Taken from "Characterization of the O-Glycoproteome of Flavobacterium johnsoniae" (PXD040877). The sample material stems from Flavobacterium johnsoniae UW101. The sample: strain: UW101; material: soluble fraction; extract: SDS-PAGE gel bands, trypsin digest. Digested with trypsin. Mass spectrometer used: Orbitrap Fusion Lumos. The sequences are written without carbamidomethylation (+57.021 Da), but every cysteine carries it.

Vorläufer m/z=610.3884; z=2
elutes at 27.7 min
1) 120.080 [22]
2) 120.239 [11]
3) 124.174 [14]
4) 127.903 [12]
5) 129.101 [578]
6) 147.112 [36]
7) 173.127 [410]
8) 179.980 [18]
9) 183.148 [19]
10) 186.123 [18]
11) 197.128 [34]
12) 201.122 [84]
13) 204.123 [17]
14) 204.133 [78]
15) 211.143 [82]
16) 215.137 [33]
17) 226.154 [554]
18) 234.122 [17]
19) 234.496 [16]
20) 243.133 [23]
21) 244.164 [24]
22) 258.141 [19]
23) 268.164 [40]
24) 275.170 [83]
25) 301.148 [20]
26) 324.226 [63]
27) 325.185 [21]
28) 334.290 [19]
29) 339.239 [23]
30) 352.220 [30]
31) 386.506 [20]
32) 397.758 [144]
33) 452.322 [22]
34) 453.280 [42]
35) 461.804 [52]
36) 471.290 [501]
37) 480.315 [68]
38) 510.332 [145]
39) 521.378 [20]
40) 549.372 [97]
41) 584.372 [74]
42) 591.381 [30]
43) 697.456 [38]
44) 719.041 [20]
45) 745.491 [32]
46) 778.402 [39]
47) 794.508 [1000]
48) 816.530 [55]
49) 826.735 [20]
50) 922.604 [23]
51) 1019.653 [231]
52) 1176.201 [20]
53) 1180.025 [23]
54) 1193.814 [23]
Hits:
1. TVPKPLIPVAGK, 99%
Modified residues: none | Formula: C58H102N14O14 | Mass error: -6.3 ppm | Share of listed intensity explained: 87% | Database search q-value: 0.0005 | Source protein: Nucleotidyl transferase (Fjoh_1064, A5FL23) | Residues: 20-31 | Species: Flavobacterium johnsoniae | Cleavage: one end was not made by the enzyme | Order not fixed by the main ion series: T1-V2, P8-V9
Peak annotations:
1) 120.080 [22] ?
2) 120.239 [11] ?
3) 124.174 [14] ?
4) 127.903 [12] ?
5) 129.101 [578] y1-H2O
6) 147.112 [36] y1
7) 173.127 [410] a2
8) 179.980 [18] ?
9) 183.148 [19] int. PL-CO
10) 186.123 [18] y2-H2O
11) 197.128 [34] int. VP
12) 201.122 [84] b2
13) 204.123 [17] ?
14) 204.133 [78] y2
15) 211.143 [82] int. PL
16) 215.137 [33] ?
17) 226.154 [554] int. PK
18) 234.122 [17] ?
19) 234.496 [16] ?
20) 243.133 [23] ?
21) 244.164 [24] ?
22) 258.141 [19] y3-NH3
23) 268.164 [40] int. PVA
24) 275.170 [83] y3
25) 301.148 [20] ?
26) 324.226 [63] int. PLI
27) 325.185 [21] int. PVAG
28) 334.290 [19] ?
29) 339.239 [23] int. KPL
30) 352.220 [30] ?
31) 386.506 [20] ?
32) 397.758 [144] y8++
33) 452.322 [22] int. KPLI
34) 453.280 [42] ?
35) 461.804 [52] y9++
36) 471.290 [501] y5
37) 480.315 [68] ?
38) 510.332 [145] y10++
39) 521.378 [20] ?
40) 549.372 [97] int. PKPLI
41) 584.372 [74] y6
42) 591.381 [30] int. PLIPVA
43) 697.456 [38] y7
44) 719.041 [20] ?
45) 745.491 [32] ?
46) 778.402 [39] ?
47) 794.508 [1000] y8
48) 816.530 [55] ?
49) 826.735 [20] ?
50) 922.604 [23] y9
51) 1019.653 [231] y10
52) 1176.201 [20] ?
53) 1180.025 [23] ?
54) 1193.814 [23] ?